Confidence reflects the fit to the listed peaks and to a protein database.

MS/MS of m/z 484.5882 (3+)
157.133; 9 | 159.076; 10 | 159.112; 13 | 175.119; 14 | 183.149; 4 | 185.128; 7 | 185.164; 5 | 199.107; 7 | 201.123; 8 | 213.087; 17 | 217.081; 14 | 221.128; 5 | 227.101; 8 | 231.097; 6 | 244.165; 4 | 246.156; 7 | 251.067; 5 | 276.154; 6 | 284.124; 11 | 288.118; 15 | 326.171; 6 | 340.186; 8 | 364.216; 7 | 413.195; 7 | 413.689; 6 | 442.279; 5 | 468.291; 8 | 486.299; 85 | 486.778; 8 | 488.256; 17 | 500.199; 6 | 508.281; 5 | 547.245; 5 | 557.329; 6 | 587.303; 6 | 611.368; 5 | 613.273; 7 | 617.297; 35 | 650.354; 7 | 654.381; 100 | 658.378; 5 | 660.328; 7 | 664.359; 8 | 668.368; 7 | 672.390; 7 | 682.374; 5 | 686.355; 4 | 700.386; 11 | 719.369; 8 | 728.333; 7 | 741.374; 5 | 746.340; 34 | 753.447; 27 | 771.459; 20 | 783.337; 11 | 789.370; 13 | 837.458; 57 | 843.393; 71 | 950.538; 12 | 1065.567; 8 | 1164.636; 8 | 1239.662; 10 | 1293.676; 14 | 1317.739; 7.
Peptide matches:
#1 SAEVDLPEKGPGPR, probability 0.99
Molecular formula: C62H102N18O22
Calculated monoisotopic mass: 1450.7416 Da
Precursor mass error: +0.8 ppm
Matched intensity: 16%
Bonds covered: 7 of 13
From protein: Exostosin-2 (EXT2, Q93063)
Protein's organism: Homo sapiens
Measured neutral mass: 1450.743 Da
Termini: one end was not made by the enzyme
Explained peaks:
159.076,b2
175.119,y1
288.118,b3
611.368,y6
837.458,y8
950.538,y9
1065.567,y10
1164.636,y11
1293.676,y12

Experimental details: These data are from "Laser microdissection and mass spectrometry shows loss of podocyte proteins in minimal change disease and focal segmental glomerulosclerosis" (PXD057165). Sample species: Homo sapiens. Recorded for this sample: material: kidney glomeruli (laser-microdissected, FFPE biopsy); clinical group: membranous nephropathy. The proteins had been digested by trypsin. Analysis was carried out on Q Exactive.